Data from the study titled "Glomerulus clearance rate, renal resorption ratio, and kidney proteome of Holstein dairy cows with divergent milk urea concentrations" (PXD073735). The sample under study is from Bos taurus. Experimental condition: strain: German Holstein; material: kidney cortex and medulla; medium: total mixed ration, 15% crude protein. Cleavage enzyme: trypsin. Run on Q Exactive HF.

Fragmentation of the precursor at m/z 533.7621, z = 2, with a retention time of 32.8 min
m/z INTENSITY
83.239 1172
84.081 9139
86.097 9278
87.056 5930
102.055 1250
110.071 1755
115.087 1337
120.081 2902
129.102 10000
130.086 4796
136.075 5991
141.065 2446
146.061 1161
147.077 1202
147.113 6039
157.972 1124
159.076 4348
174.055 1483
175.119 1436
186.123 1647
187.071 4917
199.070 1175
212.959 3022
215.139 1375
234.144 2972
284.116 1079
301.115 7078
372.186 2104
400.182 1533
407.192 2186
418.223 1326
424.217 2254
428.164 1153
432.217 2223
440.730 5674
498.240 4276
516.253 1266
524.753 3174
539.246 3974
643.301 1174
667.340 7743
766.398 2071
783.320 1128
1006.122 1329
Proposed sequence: GENVFTGQSK
Posterior probability: 99%
Mods: none
Error: +0.5 ppm
Matched intensity: 58%
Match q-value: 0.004
Marked peaks:
* 84.081 = imm(K-NH3)
* 87.056 = imm(N)
* 102.055 = imm(E)
* 120.081 = imm(F)
* 129.102 = y1-H2O
* 130.086 = y1-NH3
* 147.113 = y1
* 159.076 = a2
* 187.071 = b2
* 234.144 = y2
* 301.115 = b3
* 372.186 = a4
* 400.182 = b4
* 432.217 = y8-NH3++
* 440.730 = y8++
* 524.753 = prec-H2O++
* 667.340 = y6